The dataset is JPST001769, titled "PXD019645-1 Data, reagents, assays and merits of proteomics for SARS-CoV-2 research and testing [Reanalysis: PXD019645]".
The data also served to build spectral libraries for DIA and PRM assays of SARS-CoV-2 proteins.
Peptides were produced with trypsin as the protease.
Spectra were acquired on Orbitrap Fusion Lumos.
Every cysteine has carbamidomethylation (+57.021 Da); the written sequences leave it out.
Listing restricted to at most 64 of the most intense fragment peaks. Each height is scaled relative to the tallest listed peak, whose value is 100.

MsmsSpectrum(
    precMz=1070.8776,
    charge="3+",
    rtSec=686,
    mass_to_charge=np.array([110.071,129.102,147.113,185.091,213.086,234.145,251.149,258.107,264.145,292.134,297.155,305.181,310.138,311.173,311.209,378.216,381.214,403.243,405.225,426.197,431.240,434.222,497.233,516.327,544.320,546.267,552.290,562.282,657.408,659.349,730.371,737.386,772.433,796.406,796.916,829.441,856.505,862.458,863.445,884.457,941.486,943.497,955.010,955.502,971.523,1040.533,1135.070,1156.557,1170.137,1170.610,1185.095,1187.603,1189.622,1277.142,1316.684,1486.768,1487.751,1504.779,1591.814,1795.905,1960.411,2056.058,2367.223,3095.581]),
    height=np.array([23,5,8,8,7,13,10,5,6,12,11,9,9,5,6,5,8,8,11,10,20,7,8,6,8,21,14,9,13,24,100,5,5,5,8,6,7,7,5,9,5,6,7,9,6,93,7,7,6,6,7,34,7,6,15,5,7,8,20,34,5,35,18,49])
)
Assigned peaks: y1 147.11 | y2 234.15 | y3 305.18 | y4 434.22 | y5 562.28 | y7 730.37 | y8 829.44 | y10 1040.53 | y11 1187.60 | y15 1591.81 | y15(2+) 796.41 | y30 3095.58 | b2 213.09 | b3 310.14 | b5 546.27 | b6 659.35 | b7 772.43 | b9 971.52 | y1-H2O 129.10 | a2 185.09 | int. HL 251.15 | int. QE 258.11 | int. PAQ 297.16 | int. PNV 311.17 | int. PGHL 405.23 | int. PAQE 426.20 | int. PPVH 431.24 | int. PAQEA 497.23 | int. PPVHL 544.32 | int. PGHLF 552.29 | int. PPVHLL 657.41 | imm. H 110.07
Proposed peptide: DPPVHLLQASSSAQSTPGHLFPNVPAQEASK
How sure: 99%
Elemental formula: C141H220N40O46; Explained intensity: 67%; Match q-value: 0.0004; Precursor neutral mass: 3209.611 Da